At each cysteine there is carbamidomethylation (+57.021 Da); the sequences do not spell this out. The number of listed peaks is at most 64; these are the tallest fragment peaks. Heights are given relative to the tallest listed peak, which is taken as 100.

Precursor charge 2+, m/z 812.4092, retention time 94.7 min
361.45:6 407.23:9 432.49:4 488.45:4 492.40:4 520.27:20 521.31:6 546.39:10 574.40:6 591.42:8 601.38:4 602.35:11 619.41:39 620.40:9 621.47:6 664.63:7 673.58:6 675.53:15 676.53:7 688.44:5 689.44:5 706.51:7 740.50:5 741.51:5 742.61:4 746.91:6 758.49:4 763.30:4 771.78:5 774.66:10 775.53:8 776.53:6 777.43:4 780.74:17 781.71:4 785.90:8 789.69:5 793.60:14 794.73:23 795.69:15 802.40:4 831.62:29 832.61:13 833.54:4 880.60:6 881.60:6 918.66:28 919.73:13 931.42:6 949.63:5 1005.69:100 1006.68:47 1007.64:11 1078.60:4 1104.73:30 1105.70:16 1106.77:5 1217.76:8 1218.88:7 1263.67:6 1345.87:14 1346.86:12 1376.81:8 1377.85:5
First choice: MM[Oxidation]QLVSSGVENALTK, probability 0.90; M[Oxidation]MQLVSSGVENALTK, probability 0.05
Same sequence; the site is what is uncertain.
Modifications: oxidation on M2
Theoretical neutral mass: 1622.8008 Da
From protein: Perilipin-2 (PLIN2, Q99541)
Position in protein: 168-182
Neutral mass: 1622.804 Da
Peak annotations, taking the likeliest candidate: {"y3": 361.45, "b3": 407.23, "y4": 432.49, "a4": 492.40, "b4": 520.27, "b4 M+1": 521.31, "y5": 546.39, "a5": 591.42, "b5-H2O": 601.38, "b5-NH3": 602.35, "b5": 619.41, "b5 M+1": 620.40, "y13²⁺": 673.58, "y6": 675.53, "y6 M+1": 676.53, "b6-H2O": 688.44, "b6": 706.51, "y7": 774.66, "b7": 793.60, "y8": 831.62, "y8 M+1": 832.61, "y9": 918.66, "y9 M+1": 919.73, "b9": 949.63, "y10": 1005.69, "y10 M+1": 1006.68, "b10": 1078.60, "y11": 1104.73, "y11 M+1": 1105.70, "y12": 1217.76, "y12 M+1": 1218.88, "b12": 1263.67, "y13": 1345.87, "y13 M+1": 1346.86, "b13": 1376.81, "b13 M+1": 1377.85}

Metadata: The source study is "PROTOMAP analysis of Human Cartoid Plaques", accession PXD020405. Organism(s): Homo sapiens. Sample details: material: carotid atherosclerotic plaque tissue; clinical group: carotid atherosclerosis; method: SDS-PAGE in-gel tryptic digest, label-free LC-MS/MS; fraction: gel band 11. Digestion enzyme: trypsin. Acquired with CID fragmentation. Fragment tolerance: 0.5 m/z.